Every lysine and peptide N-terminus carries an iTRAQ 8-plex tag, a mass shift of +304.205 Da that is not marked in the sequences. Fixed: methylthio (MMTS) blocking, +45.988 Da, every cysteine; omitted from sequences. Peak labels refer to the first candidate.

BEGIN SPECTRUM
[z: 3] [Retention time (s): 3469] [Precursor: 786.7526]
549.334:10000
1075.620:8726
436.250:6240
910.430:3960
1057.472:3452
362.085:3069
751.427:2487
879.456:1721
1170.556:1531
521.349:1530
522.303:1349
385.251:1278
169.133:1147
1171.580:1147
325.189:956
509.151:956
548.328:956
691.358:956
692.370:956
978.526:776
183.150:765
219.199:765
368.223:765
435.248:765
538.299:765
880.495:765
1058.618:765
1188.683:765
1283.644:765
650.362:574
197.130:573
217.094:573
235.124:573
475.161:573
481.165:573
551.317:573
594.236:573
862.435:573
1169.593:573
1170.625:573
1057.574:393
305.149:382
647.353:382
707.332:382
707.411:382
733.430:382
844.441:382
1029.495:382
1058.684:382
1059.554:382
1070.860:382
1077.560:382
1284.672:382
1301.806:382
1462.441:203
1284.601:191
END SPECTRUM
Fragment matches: 385.25 is y3 +PIR; 522.30 is y4 +H; 650.36 is y5 +Q; 751.43 is y6 +T; 879.46 is y7 +Q; 978.53 is y8 +V; 1075.62 is y9 +P; 538.30 is y9^2+; 1188.68 is y10 +I; 436.25 is b1 +M; 549.33 is b2 +I; 910.43 is b5 +PCD; 1057.47 is b6 +F; 1170.56 is b7 +L; 1283.64 is b8 +I; 368.22 is y3-NH3; 862.44 is y7-NH3; 1057.57 is y9-H2O; 521.35 is a2; 509.15 is int. PCDF
Peptide call: MIPCDFLIPVQTQHPIR 0.99
Molecular formula: C99[13C]7H172N27[15N]O26S3; Precursor mass error: -0.2 ppm; Matched intensity: 67%; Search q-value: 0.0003; Neutral mass: 2357.236 Da; Order not fixed by the main ion series: P3-D5, P15-R17

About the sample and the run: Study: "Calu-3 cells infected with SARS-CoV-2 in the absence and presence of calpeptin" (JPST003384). Taxon: Homo sapiens. Protease used: trypsin. Measurements were performed with TripleTOF 5600 as the instrument.